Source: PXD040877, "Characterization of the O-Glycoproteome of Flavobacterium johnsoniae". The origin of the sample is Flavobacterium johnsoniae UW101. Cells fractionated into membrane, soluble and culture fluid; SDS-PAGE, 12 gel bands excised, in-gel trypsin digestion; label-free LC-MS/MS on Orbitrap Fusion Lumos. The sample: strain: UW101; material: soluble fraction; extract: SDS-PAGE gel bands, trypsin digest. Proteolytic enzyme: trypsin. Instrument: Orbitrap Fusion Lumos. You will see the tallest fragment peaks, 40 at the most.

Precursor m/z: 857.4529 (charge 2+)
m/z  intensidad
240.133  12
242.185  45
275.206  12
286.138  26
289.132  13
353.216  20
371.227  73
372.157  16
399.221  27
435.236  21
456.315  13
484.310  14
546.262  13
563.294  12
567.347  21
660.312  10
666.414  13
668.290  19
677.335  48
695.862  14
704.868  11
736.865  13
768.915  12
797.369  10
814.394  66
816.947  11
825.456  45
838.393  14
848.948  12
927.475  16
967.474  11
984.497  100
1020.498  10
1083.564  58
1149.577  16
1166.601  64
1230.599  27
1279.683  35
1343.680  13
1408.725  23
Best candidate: LKEIM(ox)VGIHNQC(cam)KK
Reliability: confident
Theoretical neutral mass: 1712.9066 Da; Bond coverage: 11 of 13; Organism: Flavobacterium johnsoniae
Matched peaks: 984.50: y8, 371.23: b3, 814.39: y6, 1166.60: y10-CH4SO, 1083.56: y9, 677.34: y5, 825.46: precursor-CH4SO^2+, 242.19: b2, 1279.68: b11, 1230.60: y10, 1408.73: y12-CH4SO, 435.24: y3, 567.35: b5-CH4SO, 353.22: b3-H2O, 927.48: y7, 484.31: b4, 1343.68: y11, 546.26: y4-NH3, 736.87: y12^2+, 289.13: C(cam)K internal, 456.32: a4, 666.41: b6-CH4SO, 275.21: y2, 848.95: precursor-NH3^2+, 563.29: y4, 704.87: y12-CH4SO^2+, 967.47: y8-NH3, 660.31: y5-NH3, 797.37: y6-NH3